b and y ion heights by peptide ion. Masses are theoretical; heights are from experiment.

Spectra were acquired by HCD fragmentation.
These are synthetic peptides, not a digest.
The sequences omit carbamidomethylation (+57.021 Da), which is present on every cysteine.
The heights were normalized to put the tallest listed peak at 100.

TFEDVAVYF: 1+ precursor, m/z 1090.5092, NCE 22
249.123 : 3.0 b2
493.193 : 15.0 b4
499.255 : 3.0 y4
592.261 : 23.0 b5
663.298 : 94.0 b6
762.367 : 100.0 b7
925.430 : 43.0 b8

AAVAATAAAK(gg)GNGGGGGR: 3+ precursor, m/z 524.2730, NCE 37
143.081 : 25.0 b2
175.119 : 3.0 y1
232.140 : 2.0 y2
242.150 : 31.0 b3
289.162 : 2.0 y3
313.187 : 10.0 b4
346.183 : 7.0 y4
384.224 : 3.0 b5
403.205 : 9.0 y5
437.218 : 14.0 y9++
460.226 : 24.0 y6
472.736 : 10.0 y10++
508.255 : 8.0 y11++
543.774 : 5.0 y12++
556.296 : 2.0 b12++
574.269 : 17.0 y7
594.297 : 3.0 y13++
629.816 : 1.0 y14++
631.291 : 100.0 y8
665.335 : 2.0 y15++
873.429 : 32.0 y9
944.466 : 35.0 y10
1015.503 : 26.0 y11
1086.540 : 10.0 y12
1187.588 : 2.0 y13

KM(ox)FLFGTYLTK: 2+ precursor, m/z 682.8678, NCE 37
147.113 : 54.3 y1
248.160 : 100.0 y2
276.138 : 18.6 b2
342.183 : 12.9 b5++
361.245 : 34.3 y3
423.206 : 11.4 b3
524.308 : 22.9 y4
536.290 : 14.3 b4
625.356 : 8.6 y5
682.377 : 30.0 y6
683.359 : 17.1 b5
740.380 : 4.3 b6
829.445 : 31.4 y7
841.428 : 11.4 b7
942.529 : 15.7 y8
1004.491 : 8.6 b8
1089.598 : 20.0 y9
1236.633 : 2.9 y10

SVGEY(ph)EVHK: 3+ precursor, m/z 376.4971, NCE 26
147.113 : 13.0 y1
187.108 : 18.0 b2
284.172 : 13.0 y2
378.160 : 15.0 y5++
383.240 : 6.0 y3
442.681 : 8.0 y6++
471.192 : 100.0 y7++
512.283 : 6.0 y4
520.726 : 4.0 y8++
755.312 : 45.0 y5
941.376 : 5.0 y7

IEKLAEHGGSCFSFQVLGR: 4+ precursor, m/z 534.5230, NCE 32
175.119 : 14.0 y1
222.650 : 2.0 y4++
232.140 : 26.0 y2
243.134 : 19.0 b2
278.179 : 3.0 b5++
286.679 : 2.0 y5++
345.224 : 75.0 y3
360.214 : 3.0 y6++
371.229 : 3.0 b3
444.293 : 100.0 y4
468.251 : 2.0 b9++
472.891 : 9.0 b13+++
484.313 : 4.0 b4
511.767 : 10.0 b10++
572.352 : 79.0 y5
591.782 : 49.0 b11++
629.306 : 2.0 y11++
654.324 : 3.0 b18+++
665.316 : 20.0 b12++
684.393 : 12.0 b6
708.832 : 33.0 b13++
719.420 : 40.0 y6
726.346 : 2.0 y13++
782.367 : 3.0 b14++
790.867 : 2.0 y14++
806.452 : 17.0 y7
821.452 : 5.0 b7
846.396 : 8.0 b15++
895.930 : 2.0 b16++
1022.527 : 5.0 b10
1182.557 : 2.0 b11
1329.626 : 2.0 b12

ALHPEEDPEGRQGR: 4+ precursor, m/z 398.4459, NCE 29
175.119 : 3.0 y1
267.144 : 14.0 y7+++
287.164 : 22.0 y5++
322.187 : 15.0 b3
351.686 : 15.0 y6++
360.199 : 2.0 y3
400.212 : 100.0 y7++
423.865 : 2.0 y11+++
457.726 : 6.0 y8++
469.552 : 2.0 y12+++
522.247 : 5.0 y9++
548.283 : 8.0 b5
586.768 : 3.0 y10++
635.295 : 27.0 y11++
677.325 : 4.0 b6
792.352 : 3.0 b7
799.417 : 2.0 y7

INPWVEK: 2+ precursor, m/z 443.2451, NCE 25
147.113 : 2.0 y1
228.134 : 30.0 b2
276.155 : 3.0 y2
329.682 : 22.0 y5++
375.224 : 7.0 y3
386.703 : 3.0 y6++
561.303 : 4.0 y4
658.356 : 100.0 y5
772.399 : 15.0 y6

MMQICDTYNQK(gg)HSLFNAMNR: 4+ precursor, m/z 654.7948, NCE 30
175.119 : 39.0 y1
263.088 : 42.0 b2
289.162 : 12.0 y2
391.147 : 36.0 b3
420.202 : 35.0 y3
491.239 : 52.0 y4
504.231 : 9.0 b4
545.267 : 25.0 y9++
605.282 : 68.0 y5
666.336 : 30.0 y10++
704.983 : 35.0 y16+++
730.365 : 15.0 y11++
742.677 : 30.0 y17+++
752.351 : 71.0 y6
787.386 : 100.0 y12++
865.435 : 30.0 y7
868.918 : 74.0 y13++
919.442 : 72.0 y14++
952.467 : 57.0 y8
976.955 : 71.0 y15++
1056.971 : 87.0 y16++
1089.526 : 45.0 y9
1113.513 : 42.0 y17++

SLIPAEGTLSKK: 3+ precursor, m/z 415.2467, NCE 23
147.113 : 2.0 y1
201.123 : 22.0 b2
314.207 : 5.0 b3
417.240 : 1.0 y8++
465.766 : 100.0 y9++
522.308 : 56.0 y10++
633.393 : 2.0 y6
762.436 : 3.0 y7
833.473 : 4.0 y8
930.525 : 2.0 y9

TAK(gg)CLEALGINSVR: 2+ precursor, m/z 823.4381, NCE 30
173.092 : 2.0 b2
175.119 : 14.0 y1
274.187 : 4.0 y2
361.219 : 10.0 y3
415.230 : 62.0 b3
475.262 : 25.0 y4
575.261 : 11.0 b4
588.346 : 8.0 y5
645.368 : 75.0 y6
688.345 : 12.0 b5
737.396 : 54.0 y12++
758.452 : 51.0 y7
772.914 : 5.0 y13++
817.387 : 8.0 b6
829.489 : 61.0 y8
888.424 : 8.0 b7
958.532 : 76.0 y9
1001.508 : 8.0 b8
1058.530 : 3.0 b9
1071.616 : 70.0 y10
1171.614 : 3.0 b10
1231.646 : 100.0 y11
1473.784 : 4.0 y12